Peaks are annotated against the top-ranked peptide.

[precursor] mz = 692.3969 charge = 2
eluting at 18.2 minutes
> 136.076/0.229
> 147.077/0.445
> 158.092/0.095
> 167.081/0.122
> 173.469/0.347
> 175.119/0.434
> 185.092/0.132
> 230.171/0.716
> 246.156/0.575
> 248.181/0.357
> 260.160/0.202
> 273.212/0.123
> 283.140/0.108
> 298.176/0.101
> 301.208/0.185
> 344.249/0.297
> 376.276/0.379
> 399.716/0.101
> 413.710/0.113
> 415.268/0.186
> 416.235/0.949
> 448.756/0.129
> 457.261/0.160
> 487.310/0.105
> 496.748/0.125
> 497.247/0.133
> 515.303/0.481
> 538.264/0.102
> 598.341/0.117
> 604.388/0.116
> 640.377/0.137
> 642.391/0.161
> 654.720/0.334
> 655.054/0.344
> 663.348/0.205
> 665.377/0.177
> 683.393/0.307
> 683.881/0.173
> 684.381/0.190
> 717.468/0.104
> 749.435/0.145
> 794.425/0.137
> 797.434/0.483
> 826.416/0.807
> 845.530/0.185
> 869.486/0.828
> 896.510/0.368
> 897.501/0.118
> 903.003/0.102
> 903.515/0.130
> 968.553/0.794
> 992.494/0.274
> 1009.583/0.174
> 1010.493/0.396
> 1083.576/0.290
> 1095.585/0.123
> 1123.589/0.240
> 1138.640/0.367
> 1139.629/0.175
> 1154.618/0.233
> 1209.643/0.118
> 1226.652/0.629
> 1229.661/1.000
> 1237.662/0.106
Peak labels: 158.092 y1-NH3; 175.119 y1; 230.171 whole tag; 246.156 y2; 273.212 a1; 283.140 int(PAN); 301.208 b1; 416.235 b2; 487.310 a3; 515.303 b3; 665.377 b5-H2O; 683.393 b5; 683.881 precursor-NH3(2+); 684.381 precursor-NH3(2+) 13C; 797.434 b6; 869.486 y8; 896.510 b7; 968.553 y9; 1009.583 b8; 1083.576 y10; 1138.640 b9
Leading candidate: (tmt)-ADVPANVIEAR
Confidence in the match: 99%
Competing matches: none in contention
Formula: C57[13C]4H103N16[15N]O19 | Calculated mass: 1382.7721 Da | Error: +5.2 ppm | Intensity explained: 44% | Cleavages seen: 9 of 10 | Residues whose order the peaks leave open: P4-A5

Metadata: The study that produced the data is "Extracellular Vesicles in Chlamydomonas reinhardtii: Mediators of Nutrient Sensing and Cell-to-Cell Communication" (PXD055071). The sample was prepared from Chlamydomonas reinhardtii. Experimental condition: material: extracellular vesicles from culture medium. The proteins underwent trypsin digestion. Instrument: Orbitrap Fusion, HCD.